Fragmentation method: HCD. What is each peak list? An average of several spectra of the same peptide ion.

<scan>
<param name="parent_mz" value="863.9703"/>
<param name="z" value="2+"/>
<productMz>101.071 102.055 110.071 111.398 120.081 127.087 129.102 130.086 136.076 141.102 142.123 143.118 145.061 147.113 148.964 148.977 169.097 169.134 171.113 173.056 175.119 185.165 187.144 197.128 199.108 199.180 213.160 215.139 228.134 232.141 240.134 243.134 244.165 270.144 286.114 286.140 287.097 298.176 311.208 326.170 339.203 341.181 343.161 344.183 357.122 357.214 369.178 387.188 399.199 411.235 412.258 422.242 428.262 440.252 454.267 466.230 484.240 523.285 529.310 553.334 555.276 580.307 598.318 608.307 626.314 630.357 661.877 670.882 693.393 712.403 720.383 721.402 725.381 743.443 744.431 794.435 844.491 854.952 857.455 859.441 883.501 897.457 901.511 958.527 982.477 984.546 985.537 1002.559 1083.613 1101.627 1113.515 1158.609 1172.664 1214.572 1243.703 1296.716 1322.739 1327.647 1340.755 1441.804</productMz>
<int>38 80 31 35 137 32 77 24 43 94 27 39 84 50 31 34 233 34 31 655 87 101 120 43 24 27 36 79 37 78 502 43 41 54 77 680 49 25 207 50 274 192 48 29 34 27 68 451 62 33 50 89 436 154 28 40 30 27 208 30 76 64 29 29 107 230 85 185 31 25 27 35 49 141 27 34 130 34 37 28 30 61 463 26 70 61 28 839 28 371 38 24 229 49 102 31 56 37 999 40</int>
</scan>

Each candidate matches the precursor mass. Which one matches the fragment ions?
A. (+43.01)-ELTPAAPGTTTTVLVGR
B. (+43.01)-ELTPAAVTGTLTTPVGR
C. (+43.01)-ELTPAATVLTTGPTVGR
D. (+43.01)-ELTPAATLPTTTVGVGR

(+43.01)-ELTPAAVTGTLTTPVGR (B). Counting the matched b and y ions gives 16 for A, 23 for B, 17 for C and 15 for D.

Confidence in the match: near certain
Fragment matches:
| m/z | ion |
|---|---|
| 175.119 | y1 |
| 232.141 | y2 |
| 428.262 | y4 |
| 529.310 | y5 |
| 630.357 | y6 |
| 743.443 | y7 |
| 844.491 | y8 |
| 901.511 | y9 |
| 1002.559 | y10 |
| 1101.627 | y11 |
| 1172.664 | y12 |
| 1243.703 | y13 |
| 1340.755 | y14 |
| 670.882 | y14++ |
| 1441.804 | y15 |
| 721.402 | y15++ |
| 173.056 | b1 |
| 286.140 | b2 |
| 387.188 | b3 |
| 484.240 | b4 |
| 555.276 | b5 |
| 626.314 | b6 |
| 725.381 | b7 |
| 411.235 | y4-NH3 |
| 883.501 | y9-H2O |
| 984.546 | y10-H2O |
| 985.537 | y10-NH3 |
| 1083.613 | y11-H2O |
| 1322.739 | y14-H2O |
| 661.877 | y14-H2O++ |
| 712.403 | y15-H2O++ |
| 369.178 | b3-H2O |
| 466.230 | b4-H2O |
| 608.307 | b6-H2O |
| 145.061 | a1 |
| 598.318 | a6 |
| 141.102 | internal PA-CO |
| 143.118 | internal AV-CO |
| 169.097 | internal PA |
| 169.134 | internal PV-CO |
| 171.113 | internal AV |
| 187.144 | internal LT-CO |
| 197.128 | internal PV |
| 199.108 | internal TP |
| 215.139 | internal LT |
| 240.134 | internal PAA |
| 270.144 | internal TPA |
| 298.176 | internal TPV |
| 339.203 | internal PAAV |
| 341.181 | internal TPAA |
| 440.252 | internal PAAVT |
| 102.055 | imm(E) |